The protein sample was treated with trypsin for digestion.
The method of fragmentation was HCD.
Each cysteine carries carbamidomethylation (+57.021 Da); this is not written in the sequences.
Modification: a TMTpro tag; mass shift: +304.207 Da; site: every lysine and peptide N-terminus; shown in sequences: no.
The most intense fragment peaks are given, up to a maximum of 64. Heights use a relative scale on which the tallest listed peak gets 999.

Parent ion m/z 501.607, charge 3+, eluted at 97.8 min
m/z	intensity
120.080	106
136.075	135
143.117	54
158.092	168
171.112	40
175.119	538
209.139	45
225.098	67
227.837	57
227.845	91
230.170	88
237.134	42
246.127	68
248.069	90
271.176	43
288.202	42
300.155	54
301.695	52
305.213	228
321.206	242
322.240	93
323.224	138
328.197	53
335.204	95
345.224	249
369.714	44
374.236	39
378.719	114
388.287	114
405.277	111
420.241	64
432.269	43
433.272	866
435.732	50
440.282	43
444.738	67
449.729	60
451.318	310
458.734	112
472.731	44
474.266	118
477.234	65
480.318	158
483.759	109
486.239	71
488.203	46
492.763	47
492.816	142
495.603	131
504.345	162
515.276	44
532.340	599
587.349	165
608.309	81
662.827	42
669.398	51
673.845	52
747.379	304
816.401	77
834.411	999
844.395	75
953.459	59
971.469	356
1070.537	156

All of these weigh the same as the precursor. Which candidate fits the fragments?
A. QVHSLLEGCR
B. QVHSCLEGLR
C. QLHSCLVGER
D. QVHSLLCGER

B

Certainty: high
Assignments: {"internal GL-CO": 143.117, "y1-NH3": 158.092, "internal GL": 171.112, "y1": 175.119, "internal VH-CO": 209.139, "internal HS": 225.098, "internal VH": 237.134, "internal SC": 248.069, "y2-NH3": 271.176, "y2": 288.202, "internal LEG": 300.155, "whole tag": 305.213, "y3-NH3": 328.197, "b3 2+": 335.204, "y3": 345.224, "b4-H2O 2+": 369.714, "b4 2+": 378.719, "a1": 405.277, "b1": 433.272, "b5-H2O 2+": 449.729, "b5 2+": 458.734, "y4": 474.266, "y8-H2O 2+": 477.234, "y8 2+": 486.239, "precursor-H2O 3+": 495.603, "a2": 504.345, "b6 2+": 515.276, "b2": 532.340, "y5": 587.349, "b8 2+": 608.309, "b3": 669.398, "y6": 747.379, "y7-H2O": 816.401, "y7": 834.411, "y8-H2O": 953.459, "y8": 971.469, "y9": 1070.537}